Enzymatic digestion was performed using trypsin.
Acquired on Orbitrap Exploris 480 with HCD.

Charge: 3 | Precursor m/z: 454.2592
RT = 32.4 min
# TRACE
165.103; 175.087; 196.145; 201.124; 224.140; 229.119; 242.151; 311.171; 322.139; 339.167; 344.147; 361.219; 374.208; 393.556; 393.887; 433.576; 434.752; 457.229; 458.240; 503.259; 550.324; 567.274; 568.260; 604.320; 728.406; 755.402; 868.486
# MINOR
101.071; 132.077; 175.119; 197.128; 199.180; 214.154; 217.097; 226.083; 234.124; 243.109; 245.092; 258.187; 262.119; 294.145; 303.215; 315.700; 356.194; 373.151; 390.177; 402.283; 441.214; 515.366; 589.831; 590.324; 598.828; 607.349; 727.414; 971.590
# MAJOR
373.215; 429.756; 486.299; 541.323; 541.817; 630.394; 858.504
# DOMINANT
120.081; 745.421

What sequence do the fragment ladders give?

From precursor m/z 454.2592 and charge 3+, the neutral mass comes to 1359.756 Da.

y ladder as read from the C-terminus, with water plus a proton (19.018) as the base:
y1 175.119: +156.101 = R
y2 303.215: +128.096 = K
y3 402.283: +99.068 = V
y4 515.366: +113.083 = L/I
y5 630.394: +115.028 = D
y6 745.421: +115.027 = D
y7 858.504: +113.083 = L/I
y8 971.590: +113.086 = L/I
MH+ minus the last y ion: 389.17 = a gap (residues unknown)

Series: b; read from: N-terminus; start: a proton (1.007):
b2 262.119: +261.112 = a mass that would fit F + N
b3 390.177: +128.058 = Q
b4 503.259: +113.082 = L/I

The steps fix [261.112]QLLDDLVKR, where a mass stands for residues that they leave open. Any L could be I.

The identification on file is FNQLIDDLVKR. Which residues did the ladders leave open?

261.112 Da is FN, whose residues add up to 261.111.
The whole peptide comes to 1359.751 Da, against 1359.756 measured.

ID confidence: almost certain
Peak annotations: 120.081: imm F, 745.421: y6, 429.756: y7^2, 858.504: y7, 541.817: y9-NH3^2, 541.323: y9-H2O^2, 630.394: y5, 373.215: y6^2, 486.299: y8^2, 515.366: y4, 262.119: b2, 402.283: y3, 315.700: y5^2, 245.092: b2-NH3, 243.109: NQ internal, 971.590: y8, 175.119: y1, 303.215: y2, 607.349: y10^2, 101.071: imm Q, 214.154: QL-CO internal, 390.177: b3, 373.151: b3-NH3, 258.187: y4^2, 727.414: y6-H2O, 356.194: NQL internal, 234.124: a2, 242.151: QL internal, 550.324: y9^2, 344.147: IDD internal, 201.124: ID-CO internal, 229.119: ID internal, 503.259: b4, 457.229: LIDD internal